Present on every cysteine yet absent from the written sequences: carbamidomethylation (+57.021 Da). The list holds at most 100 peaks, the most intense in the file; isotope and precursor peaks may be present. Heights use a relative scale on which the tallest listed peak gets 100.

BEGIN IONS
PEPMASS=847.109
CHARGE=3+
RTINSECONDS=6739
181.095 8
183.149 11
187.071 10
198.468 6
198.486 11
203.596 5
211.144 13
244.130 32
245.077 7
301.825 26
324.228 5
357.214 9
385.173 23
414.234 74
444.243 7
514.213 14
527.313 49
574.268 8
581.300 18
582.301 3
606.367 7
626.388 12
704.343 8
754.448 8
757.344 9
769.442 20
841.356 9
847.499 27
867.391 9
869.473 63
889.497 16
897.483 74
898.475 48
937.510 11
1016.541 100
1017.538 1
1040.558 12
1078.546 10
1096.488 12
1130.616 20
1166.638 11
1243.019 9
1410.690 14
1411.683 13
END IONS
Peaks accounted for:
mz,ion
244.130,y2
357.214,y3
414.234,y4
527.313,y5
626.388,y6
754.448,y7
869.473,y8
1016.541,y9
211.144,b2
324.228,b3
606.367,b6
897.483,b8
1410.690,b13
183.149,a2
187.071,AD internal
245.077,DE internal
385.173,PTAD internal
514.213,PTADE internal
1017.538,y9 M+1
1411.683,b13 M+1
Suggested sequence: LPLPANYQPTADELFDQVLGLD(-h2o)K
Chance of being right: 0.90
Mods: dehydration on D22; Elemental formula: C117H179N27O36; Protein match: Uncharacterized protein (SMACR_00137, A0A8S8ZMI0); Position in protein: 248-270; Observed mass: 2538.305 Da; Stretches of unproven order: L1-P2, P4-N6, Y7-Q8, P9-E13, D22-K23

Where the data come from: In terms of species, the sample is from Sordaria macrospora. Recorded for this sample: strain: R19027 (wild type); genotype: wild type; genome: PRJNA391581; material: mycelium; time: 7 days; medium: BMM liquid medium; method: trypsin digestion, pH 8. The protease here was trypsin.